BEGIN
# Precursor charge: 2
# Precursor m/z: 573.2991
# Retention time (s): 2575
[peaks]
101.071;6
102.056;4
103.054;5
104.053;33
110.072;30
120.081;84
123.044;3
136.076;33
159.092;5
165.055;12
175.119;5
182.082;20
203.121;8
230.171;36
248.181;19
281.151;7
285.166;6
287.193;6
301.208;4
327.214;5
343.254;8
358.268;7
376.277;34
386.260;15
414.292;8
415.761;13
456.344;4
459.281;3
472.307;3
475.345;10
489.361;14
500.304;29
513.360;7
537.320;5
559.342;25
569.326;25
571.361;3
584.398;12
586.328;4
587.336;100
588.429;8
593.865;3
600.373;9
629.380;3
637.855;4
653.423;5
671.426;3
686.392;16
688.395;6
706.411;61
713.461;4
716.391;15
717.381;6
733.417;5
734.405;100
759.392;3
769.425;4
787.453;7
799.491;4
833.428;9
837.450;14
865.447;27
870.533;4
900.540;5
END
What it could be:
* [+229.1629]-GVNSFMVY (99%)
Chemical formula: C50[13C]4H81N10[15N]O14S | Error: +4.1 ppm | From protein: Dihydropyrimidinase-related protein 3 (DPYSL3, Q14195) | Taxon: Homo sapiens | Neutral mass: 1144.584 Da | Order not shown by the fragments: none
Peak assignments: 104.053 -> imm M; 120.081 -> imm F; 136.076 -> imm Y; 182.082 -> y1+; 230.171 -> whole tag; 281.151 -> y2+; 287.193 -> b1+; 358.268 -> a2+; 386.260 -> b2+; 472.307 -> a3+; 500.304 -> b3+; 559.342 -> a4+; 569.326 -> b4-H2O+; 587.336 -> b4+; 706.411 -> a5+; 716.391 -> b5-H2O+; 717.381 -> b5-NH3+; 734.405 -> b5+; 837.450 -> a6+; 865.447 -> b6+

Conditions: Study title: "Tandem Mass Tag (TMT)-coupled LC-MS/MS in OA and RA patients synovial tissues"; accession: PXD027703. Taxon: Homo sapiens. Conditions of this sample: run type: fraction series; material: synovial tissue; mixed groups: rheumatoid arthritis pools and osteoarthritis pools; extract: high pH reversed-phase peptide fraction. Cleaved with trypsin. Run on Q Exactive, fragmented with HCD.